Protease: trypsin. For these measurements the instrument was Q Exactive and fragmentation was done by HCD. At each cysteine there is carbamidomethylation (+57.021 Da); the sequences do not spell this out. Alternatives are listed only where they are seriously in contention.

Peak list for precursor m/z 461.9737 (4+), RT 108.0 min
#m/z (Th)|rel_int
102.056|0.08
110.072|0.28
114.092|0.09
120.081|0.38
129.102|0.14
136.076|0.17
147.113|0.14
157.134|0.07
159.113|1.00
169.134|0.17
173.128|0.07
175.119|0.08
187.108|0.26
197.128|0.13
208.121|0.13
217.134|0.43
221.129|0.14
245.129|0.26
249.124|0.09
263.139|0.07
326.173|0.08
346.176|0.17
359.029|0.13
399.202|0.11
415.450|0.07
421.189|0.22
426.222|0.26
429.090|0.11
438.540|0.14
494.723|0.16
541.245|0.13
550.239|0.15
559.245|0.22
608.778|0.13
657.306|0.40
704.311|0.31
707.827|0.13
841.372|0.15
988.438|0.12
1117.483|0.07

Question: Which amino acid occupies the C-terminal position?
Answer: Arginine, i.e. R.

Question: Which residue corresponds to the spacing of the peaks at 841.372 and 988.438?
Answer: Observed 147.066, residue mass 147.068, matched to phenylalanine (F).

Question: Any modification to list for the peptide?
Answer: No reportable modification.

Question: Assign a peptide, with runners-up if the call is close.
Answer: SVPFTPVEFHYDHNR
Estimated confidence: almost certain, 99%

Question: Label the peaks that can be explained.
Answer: a2 = 159.113, int. PF-CO = 217.134, y10^2+ = 657.306, F immonium = 120.081, y5 = 704.311, H immonium = 110.072, int. PF = 245.129, y3 = 426.222, b2 = 187.108, y6^2+ = 421.189, y8^2+ = 559.245, Y immonium = 136.076, int. PFT = 346.176, int. VP-CO = 169.134, y7^2+ = 494.723, y8-H2O^2+ = 550.239, y6 = 841.372, y10^3+ = 438.540, int. FT-CO = 221.129, y4 = 541.245, y9^2+ = 608.778, int. VP = 197.128, y11^2+ = 707.827, y7 = 988.438, int. FT = 249.124, E immonium = 102.056, y1 = 175.119, int. PVE = 326.173, y8 = 1117.483, y13^4+ = 415.450